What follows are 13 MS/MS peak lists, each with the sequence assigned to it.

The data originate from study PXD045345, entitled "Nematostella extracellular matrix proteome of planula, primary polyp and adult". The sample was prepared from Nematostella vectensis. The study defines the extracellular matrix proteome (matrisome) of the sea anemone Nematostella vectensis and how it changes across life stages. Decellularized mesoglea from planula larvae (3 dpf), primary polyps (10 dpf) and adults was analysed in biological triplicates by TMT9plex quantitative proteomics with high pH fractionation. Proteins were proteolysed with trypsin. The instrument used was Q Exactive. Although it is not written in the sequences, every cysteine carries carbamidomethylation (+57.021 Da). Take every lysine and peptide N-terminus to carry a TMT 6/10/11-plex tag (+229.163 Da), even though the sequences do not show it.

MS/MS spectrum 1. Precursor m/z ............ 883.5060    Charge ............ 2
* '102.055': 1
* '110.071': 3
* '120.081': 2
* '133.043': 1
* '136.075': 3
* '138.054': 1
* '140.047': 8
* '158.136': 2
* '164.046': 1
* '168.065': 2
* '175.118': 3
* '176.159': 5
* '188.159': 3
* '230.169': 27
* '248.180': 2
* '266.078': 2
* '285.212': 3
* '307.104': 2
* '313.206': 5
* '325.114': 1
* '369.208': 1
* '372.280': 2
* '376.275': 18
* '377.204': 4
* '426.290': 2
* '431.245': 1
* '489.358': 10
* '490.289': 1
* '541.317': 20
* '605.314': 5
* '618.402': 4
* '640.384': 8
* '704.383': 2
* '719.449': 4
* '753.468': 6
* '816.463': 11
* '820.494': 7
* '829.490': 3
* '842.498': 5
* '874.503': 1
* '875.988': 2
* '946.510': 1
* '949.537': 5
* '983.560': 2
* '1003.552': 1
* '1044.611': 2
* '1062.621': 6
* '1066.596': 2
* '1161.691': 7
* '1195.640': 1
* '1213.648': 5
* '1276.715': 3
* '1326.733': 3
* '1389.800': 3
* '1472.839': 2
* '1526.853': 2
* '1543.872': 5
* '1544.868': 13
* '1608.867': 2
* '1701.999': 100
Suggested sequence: M(+15.99)LDVLETTEIK - firm
Chemical formula: C72[13C]8H138N14[15N]2O25S
Monoisotopic mass: 1764.9949 Da
Observed mass: 1764.997 Da
Peak identities: imm. E at 102.06; whole tag at 230.17; y1 at 376.28; b1 at 377.20; b2-CH4SO at 426.29; y2 at 489.36; b2 at 490.29; b3-CH4SO at 541.32; b3 at 605.31; y3 at 618.40; b4-CH4SO at 640.38; b4 at 704.38; y4 at 719.45; b5-CH4SO at 753.47; y5 at 820.49; parent-H2O²⁺ at 874.50; b6 at 946.51; y6 at 949.54; b7-CH4SO at 983.56; y7-H2O at 1044.61; y7 at 1062.62; y8 at 1161.69; b9-CH4SO at 1213.65; y9 at 1276.72; b10-CH4SO at 1326.73; y10 at 1389.80

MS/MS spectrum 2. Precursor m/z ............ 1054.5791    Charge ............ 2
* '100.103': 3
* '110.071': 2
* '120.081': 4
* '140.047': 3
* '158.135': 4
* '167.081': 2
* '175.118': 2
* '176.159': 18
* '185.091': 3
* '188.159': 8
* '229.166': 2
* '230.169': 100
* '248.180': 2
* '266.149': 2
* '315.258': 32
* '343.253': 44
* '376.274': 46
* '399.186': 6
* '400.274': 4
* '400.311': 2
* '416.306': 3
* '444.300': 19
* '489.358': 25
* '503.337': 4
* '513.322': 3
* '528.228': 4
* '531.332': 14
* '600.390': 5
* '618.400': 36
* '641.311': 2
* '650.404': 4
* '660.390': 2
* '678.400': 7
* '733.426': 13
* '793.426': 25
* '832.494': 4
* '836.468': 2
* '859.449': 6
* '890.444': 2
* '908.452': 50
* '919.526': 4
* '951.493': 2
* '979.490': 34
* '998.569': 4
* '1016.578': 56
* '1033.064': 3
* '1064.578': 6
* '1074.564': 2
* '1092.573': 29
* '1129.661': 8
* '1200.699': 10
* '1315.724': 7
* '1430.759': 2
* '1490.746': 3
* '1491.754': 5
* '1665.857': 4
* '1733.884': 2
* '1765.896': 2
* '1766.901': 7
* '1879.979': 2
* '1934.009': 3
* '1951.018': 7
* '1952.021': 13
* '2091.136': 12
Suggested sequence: ITSFDDALPSVDELK - firm
Chemical formula: C89[13C]8H156N18[15N]2O31
Monoisotopic mass: 2107.1454 Da
Observed mass: 2107.144 Da
Peak identities: imm. F at 120.08; internal PS-H2O at 167.08; internal PS at 185.09; whole tag at 230.17; a1 at 315.26; b1 at 343.25; y1 at 376.27; internal PSVD at 399.19; a2 at 416.31; b2 at 444.30; y2 at 489.36; a3 at 503.34; b3-H2O at 513.32; internal PSVDE at 528.23; b3 at 531.33; y3-H2O at 600.39; y3 at 618.40; internal PSVDEL at 641.31; a4 at 650.40; b4-H2O at 660.39; b4 at 678.40; y4 at 733.43; b5 at 793.43; y5 at 832.49; b6-H2O at 890.44; b6 at 908.45; y6 at 919.53; a7 at 951.49; b7 at 979.49; y7-H2O at 998.57; y7 at 1016.58; a8 at 1064.58; b8-H2O at 1074.56; b8 at 1092.57; y8 at 1129.66; y9 at 1200.70; y10 at 1315.72; y11 at 1430.76; b12 at 1490.75; y14 at 1765.90

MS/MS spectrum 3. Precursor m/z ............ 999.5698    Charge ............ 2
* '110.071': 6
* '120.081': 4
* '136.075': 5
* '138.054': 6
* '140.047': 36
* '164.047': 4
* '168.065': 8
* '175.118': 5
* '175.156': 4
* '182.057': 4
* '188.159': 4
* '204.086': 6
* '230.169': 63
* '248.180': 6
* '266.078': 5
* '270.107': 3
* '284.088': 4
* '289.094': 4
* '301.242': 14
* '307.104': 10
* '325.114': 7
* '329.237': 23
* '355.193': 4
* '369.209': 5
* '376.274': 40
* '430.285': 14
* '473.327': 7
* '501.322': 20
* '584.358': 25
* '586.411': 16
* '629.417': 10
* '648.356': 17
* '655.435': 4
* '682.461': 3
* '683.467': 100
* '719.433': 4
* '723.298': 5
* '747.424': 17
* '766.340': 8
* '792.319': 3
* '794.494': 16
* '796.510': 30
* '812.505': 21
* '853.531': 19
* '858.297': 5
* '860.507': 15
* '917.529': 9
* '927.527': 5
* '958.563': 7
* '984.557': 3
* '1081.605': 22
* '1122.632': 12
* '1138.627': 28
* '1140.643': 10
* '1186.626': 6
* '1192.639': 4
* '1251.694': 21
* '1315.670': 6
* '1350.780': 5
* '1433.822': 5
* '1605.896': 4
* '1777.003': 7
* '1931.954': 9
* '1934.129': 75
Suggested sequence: VTAM(+15.99)VLGPGDEPPIK - firm
Chemical formula: C84[13C]8H154N18[15N]2O26S
Monoisotopic mass: 1997.1273 Da
Observed mass: 1997.125 Da
Peak identities: whole tag at 230.17; internal PGD at 270.11; a1 at 301.24; b1 at 329.24; y1 at 376.27; b2 at 430.29; a3 at 473.33; b3 at 501.32; b4-CH4SO at 584.36; y3 at 586.41; b4 at 648.36; y4 at 683.47; a5 at 719.43; b5 at 747.42; y5-H2O at 794.49; b6-CH4SO at 796.51; y5 at 812.51; b7-CH4SO at 853.53; b6 at 860.51; b7 at 917.53; y6 at 927.53; y7 at 984.56; y8 at 1081.61; b10-CH4SO at 1122.63; y9 at 1138.63; b10 at 1186.63; b11 at 1315.67; y11 at 1350.78; y12-CH4SO at 1433.82; y14-CH4SO at 1605.90

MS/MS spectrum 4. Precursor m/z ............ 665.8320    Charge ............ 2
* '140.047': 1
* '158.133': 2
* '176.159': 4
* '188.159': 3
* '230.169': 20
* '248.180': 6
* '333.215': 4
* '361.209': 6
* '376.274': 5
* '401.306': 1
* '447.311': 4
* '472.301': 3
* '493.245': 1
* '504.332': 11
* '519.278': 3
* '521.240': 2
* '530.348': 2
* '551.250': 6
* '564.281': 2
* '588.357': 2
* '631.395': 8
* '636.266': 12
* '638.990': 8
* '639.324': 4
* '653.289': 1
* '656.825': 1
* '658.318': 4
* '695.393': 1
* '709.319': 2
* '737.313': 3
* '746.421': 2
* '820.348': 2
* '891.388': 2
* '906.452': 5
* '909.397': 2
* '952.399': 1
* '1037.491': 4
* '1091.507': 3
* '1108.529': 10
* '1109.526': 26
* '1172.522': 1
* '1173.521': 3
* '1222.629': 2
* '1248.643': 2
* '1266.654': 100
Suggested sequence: MCDTM(+15.99)AK - good
Chemical formula: C48[13C]8H97N11[15N]2O17S3
Monoisotopic mass: 1329.6497 Da
Observed mass: 1329.649 Da
Peak identities: whole tag at 230.17; a1 at 333.22; b1 at 361.21; y1 at 376.27; y2 at 447.31; a2 at 493.25; b2 at 521.24; y3-CH4SO at 530.35; y4-CH4SO at 631.40; b3 at 636.27; parent-H2O²⁺ at 656.83; y4 at 695.39; a4 at 709.32; b4 at 737.31; y5-CH4SO at 746.42; b5-CH4SO at 820.35; b6-CH4SO at 891.39; y6-CH4SO at 906.45

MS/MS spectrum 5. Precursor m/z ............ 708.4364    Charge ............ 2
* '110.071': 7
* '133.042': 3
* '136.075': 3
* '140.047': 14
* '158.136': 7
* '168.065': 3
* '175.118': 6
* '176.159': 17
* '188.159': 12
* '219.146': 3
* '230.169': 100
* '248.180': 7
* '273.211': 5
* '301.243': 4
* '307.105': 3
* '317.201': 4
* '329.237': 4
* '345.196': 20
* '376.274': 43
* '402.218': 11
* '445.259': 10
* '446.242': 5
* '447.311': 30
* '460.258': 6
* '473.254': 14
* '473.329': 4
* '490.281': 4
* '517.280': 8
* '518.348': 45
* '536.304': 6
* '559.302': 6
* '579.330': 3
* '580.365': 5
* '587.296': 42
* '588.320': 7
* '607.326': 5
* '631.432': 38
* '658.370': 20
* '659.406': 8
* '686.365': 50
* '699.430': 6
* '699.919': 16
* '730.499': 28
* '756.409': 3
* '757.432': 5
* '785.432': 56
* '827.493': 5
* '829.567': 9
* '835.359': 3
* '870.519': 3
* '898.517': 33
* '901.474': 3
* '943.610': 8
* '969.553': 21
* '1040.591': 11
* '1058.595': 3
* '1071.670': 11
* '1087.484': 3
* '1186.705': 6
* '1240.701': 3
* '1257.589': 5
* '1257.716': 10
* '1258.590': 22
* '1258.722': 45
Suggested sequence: DGANVVIAAK - firm
Chemical formula: C57[13C]8H112N14[15N]2O18
Monoisotopic mass: 1414.8550 Da
Observed mass: 1414.858 Da
Peak identities: whole tag at 230.17; a1 at 317.20; b1 at 345.20; y1 at 376.27; b2 at 402.22; a3 at 445.26; y2 at 447.31; b3 at 473.25; y3 at 518.35; a4 at 559.30; b4 at 587.30; y4 at 631.43; a5 at 658.37; b5 at 686.37; parent-H2O²⁺ at 699.43; parent-NH3²⁺ at 699.92; y5 at 730.50; a6 at 757.43; b6 at 785.43; y6 at 829.57; a7 at 870.52; b7 at 898.52; y7 at 943.61; b8 at 969.55; b9 at 1040.59; y9 at 1071.67

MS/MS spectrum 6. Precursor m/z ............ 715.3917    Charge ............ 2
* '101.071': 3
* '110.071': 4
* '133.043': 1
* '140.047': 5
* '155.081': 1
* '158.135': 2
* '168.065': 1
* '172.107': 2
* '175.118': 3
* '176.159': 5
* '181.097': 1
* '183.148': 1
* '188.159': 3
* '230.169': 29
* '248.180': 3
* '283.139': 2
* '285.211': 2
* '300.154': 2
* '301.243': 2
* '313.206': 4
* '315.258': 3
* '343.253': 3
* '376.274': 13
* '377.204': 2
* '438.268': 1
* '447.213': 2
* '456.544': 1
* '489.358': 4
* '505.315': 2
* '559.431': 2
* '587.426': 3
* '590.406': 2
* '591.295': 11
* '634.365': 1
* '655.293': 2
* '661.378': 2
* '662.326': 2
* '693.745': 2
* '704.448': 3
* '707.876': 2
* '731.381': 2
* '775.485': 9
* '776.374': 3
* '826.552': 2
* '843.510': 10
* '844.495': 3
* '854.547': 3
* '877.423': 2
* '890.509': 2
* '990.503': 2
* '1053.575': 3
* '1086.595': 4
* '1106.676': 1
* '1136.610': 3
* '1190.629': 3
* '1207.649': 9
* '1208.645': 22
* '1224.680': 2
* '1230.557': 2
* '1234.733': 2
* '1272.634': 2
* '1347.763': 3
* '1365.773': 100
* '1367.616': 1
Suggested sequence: M(+15.99)YDANTLK - good
Chemical formula: C57[13C]8H106N12[15N]2O19S
Monoisotopic mass: 1428.7688 Da
Observed mass: 1428.769 Da
Peak identities: whole tag at 230.17; y1 at 376.27; b1 at 377.20; y2 at 489.36; y3 at 590.41; b3-CH4SO at 591.30; b3 at 655.29; y4 at 704.45; y5 at 775.49; b5-CH4SO at 776.37; b6-CH4SO at 877.42; y6 at 890.51; b7-CH4SO at 990.50; y7 at 1053.58

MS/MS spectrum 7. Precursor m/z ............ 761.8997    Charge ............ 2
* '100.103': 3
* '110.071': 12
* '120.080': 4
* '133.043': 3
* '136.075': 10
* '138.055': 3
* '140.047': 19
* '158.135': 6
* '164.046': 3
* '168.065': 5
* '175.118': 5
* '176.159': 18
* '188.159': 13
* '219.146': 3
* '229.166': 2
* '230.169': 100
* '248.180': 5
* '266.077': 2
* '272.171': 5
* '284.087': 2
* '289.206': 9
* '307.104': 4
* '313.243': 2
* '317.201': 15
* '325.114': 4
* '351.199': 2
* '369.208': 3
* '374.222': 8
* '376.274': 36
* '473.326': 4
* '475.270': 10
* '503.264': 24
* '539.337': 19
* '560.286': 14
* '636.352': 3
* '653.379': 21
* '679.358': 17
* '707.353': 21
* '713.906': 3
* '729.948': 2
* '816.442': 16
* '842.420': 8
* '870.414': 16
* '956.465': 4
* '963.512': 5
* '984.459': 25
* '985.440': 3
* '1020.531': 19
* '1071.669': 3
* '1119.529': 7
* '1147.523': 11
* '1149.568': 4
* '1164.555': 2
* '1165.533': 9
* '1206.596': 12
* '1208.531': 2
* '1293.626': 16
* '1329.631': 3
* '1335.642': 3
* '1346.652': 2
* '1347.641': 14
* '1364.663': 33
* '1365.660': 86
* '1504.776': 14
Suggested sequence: SGEGFYNYK - firm
Chemical formula: C65[13C]8H105N13[15N]2O20
Monoisotopic mass: 1521.7869 Da
Observed mass: 1521.785 Da
Peak identities: imm. F at 120.08; imm. Y at 136.08; whole tag at 230.17; a1 at 289.21; b1 at 317.20; b2 at 374.22; y1 at 376.27; a3 at 475.27; b3 at 503.26; y2 at 539.34; b4 at 560.29; y3-NH3 at 636.35; y3 at 653.38; a5 at 679.36; b5 at 707.35; y4 at 816.44; a6 at 842.42; b6 at 870.41; a7 at 956.47; y5 at 963.51; b7 at 984.46; y6 at 1020.53; a8 at 1119.53; b8 at 1147.52; y7 at 1149.57; y8 at 1206.60

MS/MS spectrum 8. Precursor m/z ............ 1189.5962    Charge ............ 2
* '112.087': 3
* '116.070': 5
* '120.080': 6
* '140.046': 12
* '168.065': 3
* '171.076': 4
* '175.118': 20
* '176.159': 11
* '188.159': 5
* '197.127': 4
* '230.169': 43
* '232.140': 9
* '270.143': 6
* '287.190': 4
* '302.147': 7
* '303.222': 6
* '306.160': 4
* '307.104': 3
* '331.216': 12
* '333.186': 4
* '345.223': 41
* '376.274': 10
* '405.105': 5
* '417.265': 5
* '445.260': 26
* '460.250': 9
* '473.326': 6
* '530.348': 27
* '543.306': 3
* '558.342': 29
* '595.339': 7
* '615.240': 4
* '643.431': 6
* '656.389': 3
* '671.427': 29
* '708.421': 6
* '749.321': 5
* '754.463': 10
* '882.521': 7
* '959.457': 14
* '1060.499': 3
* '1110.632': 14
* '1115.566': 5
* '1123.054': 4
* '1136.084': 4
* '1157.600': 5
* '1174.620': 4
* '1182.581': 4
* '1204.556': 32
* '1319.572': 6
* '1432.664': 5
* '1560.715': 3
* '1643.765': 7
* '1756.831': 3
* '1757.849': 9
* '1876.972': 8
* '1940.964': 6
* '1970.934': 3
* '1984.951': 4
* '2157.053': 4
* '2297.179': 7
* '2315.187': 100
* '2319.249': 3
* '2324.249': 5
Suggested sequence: TNILM(+15.99)QLDGSTPICEDIGR - firm
Chemical formula: C96[13C]4H169N26[15N]O35S2
Monoisotopic mass: 2377.1820 Da
Observed mass: 2377.178 Da
Peak identities: imm. R-NH3 at 112.09; y1 at 175.12; whole tag at 230.17; y2 at 232.14; a1 at 303.22; b1 at 331.22; y3 at 345.22; internal CED at 405.11; a2 at 417.27; b2 at 445.26; y4 at 460.25; a3 at 530.35; b3 at 558.34; internal PICED at 615.24; a4 at 643.43; b4 at 671.43; y6 at 749.32; b5-CH4SO at 754.46; b6-CH4SO at 882.52; y8 at 959.46; y9 at 1060.50; b8-CH4SO at 1110.63; b8-NH3 at 1157.60; b8 at 1174.62; y11 at 1204.56; y12 at 1319.57; y13 at 1432.66; y14 at 1560.72; y15-CH4SO at 1643.77

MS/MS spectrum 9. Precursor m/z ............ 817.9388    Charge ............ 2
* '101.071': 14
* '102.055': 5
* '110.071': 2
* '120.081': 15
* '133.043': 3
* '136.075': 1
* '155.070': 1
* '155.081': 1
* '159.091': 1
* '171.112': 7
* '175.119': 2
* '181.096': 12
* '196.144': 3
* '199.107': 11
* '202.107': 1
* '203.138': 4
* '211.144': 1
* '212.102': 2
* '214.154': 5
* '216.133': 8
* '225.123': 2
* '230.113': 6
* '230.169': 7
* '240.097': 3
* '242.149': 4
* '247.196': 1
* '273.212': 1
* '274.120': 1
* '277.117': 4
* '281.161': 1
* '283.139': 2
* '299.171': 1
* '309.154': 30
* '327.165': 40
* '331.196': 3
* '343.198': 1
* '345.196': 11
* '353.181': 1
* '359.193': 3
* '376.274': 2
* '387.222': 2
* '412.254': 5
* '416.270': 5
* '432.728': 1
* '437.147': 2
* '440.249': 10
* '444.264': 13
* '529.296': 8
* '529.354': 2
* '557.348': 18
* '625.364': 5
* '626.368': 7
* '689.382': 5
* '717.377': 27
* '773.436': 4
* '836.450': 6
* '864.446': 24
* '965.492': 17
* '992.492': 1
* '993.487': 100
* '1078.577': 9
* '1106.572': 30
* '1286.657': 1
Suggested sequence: DVLCFEIPTQIA - firm
Chemical formula: C71[13C]4H120N15[15N]O22S
Monoisotopic mass: 1633.8588 Da
Observed mass: 1633.863 Da
Peak identities: imm. Q at 101.07; imm. E at 102.06; imm. F at 120.08; imm. C(cam) at 133.04; internal PT-CO at 171.11; internal PT-H2O at 181.10; internal PT at 199.11; y2 at 203.14; internal IP at 211.14; internal TQ-H2O at 212.10; internal QI-CO at 214.15; internal TQ at 230.11; whole tag at 230.17; internal QI at 242.15; internal LC at 274.12; internal FE at 277.12; internal PTQ-H2O at 309.15; internal PTQ at 327.17; y3 at 331.20; internal TQI at 343.20; b1 at 345.20; a2 at 416.27; internal CFE at 437.15; internal IPTQ at 440.25; b2 at 444.26; y5 at 529.30; a3 at 529.35; b3 at 557.35; a4 at 689.38; b4 at 717.38; a5 at 836.45; b5 at 864.45; a6 at 965.49; b6 at 993.49; a7 at 1078.58; b7 at 1106.57; b9-H2O at 1286.66

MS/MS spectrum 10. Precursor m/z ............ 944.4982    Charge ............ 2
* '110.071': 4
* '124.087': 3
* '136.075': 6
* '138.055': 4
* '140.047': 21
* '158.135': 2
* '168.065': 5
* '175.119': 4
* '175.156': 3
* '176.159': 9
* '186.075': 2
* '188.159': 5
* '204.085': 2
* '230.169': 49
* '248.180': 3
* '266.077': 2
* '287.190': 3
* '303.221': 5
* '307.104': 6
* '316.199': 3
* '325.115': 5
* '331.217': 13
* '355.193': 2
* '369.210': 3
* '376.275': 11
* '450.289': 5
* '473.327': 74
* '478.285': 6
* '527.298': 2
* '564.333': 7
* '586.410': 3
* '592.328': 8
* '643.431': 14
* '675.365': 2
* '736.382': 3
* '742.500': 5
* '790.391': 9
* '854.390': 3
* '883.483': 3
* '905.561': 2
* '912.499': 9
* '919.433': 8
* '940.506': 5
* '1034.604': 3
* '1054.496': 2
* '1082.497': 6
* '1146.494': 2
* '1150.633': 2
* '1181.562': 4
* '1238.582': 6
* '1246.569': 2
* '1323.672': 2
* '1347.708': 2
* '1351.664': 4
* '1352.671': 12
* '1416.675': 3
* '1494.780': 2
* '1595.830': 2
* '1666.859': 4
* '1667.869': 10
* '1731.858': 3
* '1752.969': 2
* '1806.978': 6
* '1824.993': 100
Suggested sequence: TFNM(+15.99)DEYVGLPK - firm
Chemical formula: C80[13C]8H136N16[15N]2O25S
Monoisotopic mass: 1886.9854 Da
Observed mass: 1886.982 Da
Peak identities: imm. Y at 136.08; whole tag at 230.17; a1 at 303.22; b1 at 331.22; y1 at 376.28; a2 at 450.29; y2 at 473.33; b2 at 478.29; a3 at 564.33; y3 at 586.41; b3 at 592.33; y4 at 643.43; b4-CH4SO at 675.37; y5 at 742.50; b5-CH4SO at 790.39; b5 at 854.39; y6 at 905.56; parent-CH4SO²⁺ at 912.50; b6-CH4SO at 919.43; y7 at 1034.60; b7-CH4SO at 1082.50; b7 at 1146.49; b8-CH4SO at 1181.56; b9-CH4SO at 1238.58; b10-CH4SO at 1351.66

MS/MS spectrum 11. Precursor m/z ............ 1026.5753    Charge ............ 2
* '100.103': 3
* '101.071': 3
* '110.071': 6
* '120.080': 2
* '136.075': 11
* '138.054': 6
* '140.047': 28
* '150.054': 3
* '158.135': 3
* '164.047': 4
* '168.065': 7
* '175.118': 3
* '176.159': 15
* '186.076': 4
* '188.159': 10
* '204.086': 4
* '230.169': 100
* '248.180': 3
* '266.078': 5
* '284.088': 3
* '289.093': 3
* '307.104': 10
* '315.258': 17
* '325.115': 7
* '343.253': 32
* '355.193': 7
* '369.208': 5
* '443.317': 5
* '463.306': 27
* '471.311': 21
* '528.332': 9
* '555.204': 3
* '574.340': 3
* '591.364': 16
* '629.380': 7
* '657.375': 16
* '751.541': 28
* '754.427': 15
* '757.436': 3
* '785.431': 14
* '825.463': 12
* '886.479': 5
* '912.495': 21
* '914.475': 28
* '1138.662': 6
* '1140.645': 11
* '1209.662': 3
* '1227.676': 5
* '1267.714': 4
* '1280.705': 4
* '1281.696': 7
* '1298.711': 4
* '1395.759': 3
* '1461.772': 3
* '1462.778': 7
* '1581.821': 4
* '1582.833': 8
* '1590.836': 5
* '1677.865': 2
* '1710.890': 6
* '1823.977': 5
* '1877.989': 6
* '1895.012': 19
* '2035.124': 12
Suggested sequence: LQGEQELLSAYQSK - firm
Chemical formula: C85[13C]8H152N20[15N]2O29
Monoisotopic mass: 2051.1305 Da
Observed mass: 2051.136 Da
Peak identities: imm. Q at 101.07; imm. Y at 136.08; whole tag at 230.17; a1 at 315.26; b1 at 343.25; a2 at 443.32; y2 at 463.31; b2 at 471.31; b3 at 528.33; y3-NH3 at 574.34; y3 at 591.36; a4 at 629.38; b4 at 657.38; y4 at 754.43; a5 at 757.44; b5 at 785.43; y5 at 825.46; a6 at 886.48; y6 at 912.50; b6 at 914.48; y8 at 1138.66; b8 at 1140.65; b9-H2O at 1209.66; b9 at 1227.68; y9 at 1267.71; b10-H2O at 1280.71; b10-NH3 at 1281.70; b10 at 1298.71; y10 at 1395.76; b11 at 1461.77; y12 at 1581.82

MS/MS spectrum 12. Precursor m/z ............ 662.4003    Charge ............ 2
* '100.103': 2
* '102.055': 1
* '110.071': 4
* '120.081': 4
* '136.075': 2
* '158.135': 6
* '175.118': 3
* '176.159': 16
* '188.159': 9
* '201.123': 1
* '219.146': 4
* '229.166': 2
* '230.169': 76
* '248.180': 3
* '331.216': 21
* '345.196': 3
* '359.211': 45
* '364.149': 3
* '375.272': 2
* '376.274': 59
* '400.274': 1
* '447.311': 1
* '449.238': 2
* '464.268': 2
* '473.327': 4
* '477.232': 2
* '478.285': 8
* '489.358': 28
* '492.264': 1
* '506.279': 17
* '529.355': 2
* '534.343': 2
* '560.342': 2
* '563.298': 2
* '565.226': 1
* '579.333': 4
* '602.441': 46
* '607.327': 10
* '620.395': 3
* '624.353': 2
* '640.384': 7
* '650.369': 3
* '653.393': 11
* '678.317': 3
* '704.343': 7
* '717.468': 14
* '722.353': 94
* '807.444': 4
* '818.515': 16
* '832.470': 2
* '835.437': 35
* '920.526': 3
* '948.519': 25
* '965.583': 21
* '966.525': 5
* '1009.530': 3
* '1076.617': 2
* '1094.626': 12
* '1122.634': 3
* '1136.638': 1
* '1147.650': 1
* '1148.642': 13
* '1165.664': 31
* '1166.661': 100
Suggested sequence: EFTDIIK - firm
Chemical formula: C56[13C]8H104N10[15N]2O17
Monoisotopic mass: 1322.7851 Da
Observed mass: 1322.786 Da
Peak identities: imm. E at 102.06; imm. F at 120.08; whole tag at 230.17; a1 at 331.22; b1 at 359.21; internal FTD at 364.15; y1 at 376.27; internal FTDI at 477.23; a2 at 478.29; y2 at 489.36; b2 at 506.28; a3 at 579.33; y3 at 602.44; b3 at 607.33; parent-H2O²⁺ at 653.39; b4-H2O at 704.34; y4 at 717.47; b4 at 722.35; a5 at 807.44; y5 at 818.52; b5 at 835.44; a6 at 920.53; b6 at 948.52; y6 at 965.58

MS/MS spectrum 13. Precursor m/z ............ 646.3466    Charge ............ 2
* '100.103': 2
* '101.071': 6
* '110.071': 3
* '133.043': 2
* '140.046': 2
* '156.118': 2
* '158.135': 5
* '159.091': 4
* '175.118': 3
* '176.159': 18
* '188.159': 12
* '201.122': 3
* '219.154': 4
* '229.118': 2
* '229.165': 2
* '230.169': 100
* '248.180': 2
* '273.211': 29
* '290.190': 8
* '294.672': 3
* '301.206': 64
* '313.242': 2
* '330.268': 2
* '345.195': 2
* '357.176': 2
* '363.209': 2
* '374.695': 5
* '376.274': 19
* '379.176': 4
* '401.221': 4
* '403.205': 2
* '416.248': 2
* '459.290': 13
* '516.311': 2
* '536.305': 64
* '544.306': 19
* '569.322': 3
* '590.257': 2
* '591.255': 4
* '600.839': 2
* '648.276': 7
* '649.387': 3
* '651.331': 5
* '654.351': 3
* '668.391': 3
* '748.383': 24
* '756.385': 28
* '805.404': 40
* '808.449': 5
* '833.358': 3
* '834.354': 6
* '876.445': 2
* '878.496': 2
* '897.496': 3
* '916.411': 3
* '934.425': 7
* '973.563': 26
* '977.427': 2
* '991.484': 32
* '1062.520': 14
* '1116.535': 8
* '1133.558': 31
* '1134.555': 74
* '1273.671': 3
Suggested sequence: AWGPDCK - firm
Chemical formula: C52[13C]8H92N12[15N]2O15S
Monoisotopic mass: 1290.6796 Da
Observed mass: 1290.679 Da
Peak identities: imm. C(cam) at 133.04; imm. W at 159.09; whole tag at 230.17; a1 at 273.21; b1 at 301.21; y4²⁺ at 374.70; y1 at 376.27; y5²⁺ at 403.21; a2 at 459.29; a3 at 516.31; y2 at 536.31; b3 at 544.31; y3 at 651.33; y4 at 748.38; b5 at 756.39; y5 at 805.40; b6 at 916.41; y6 at 991.48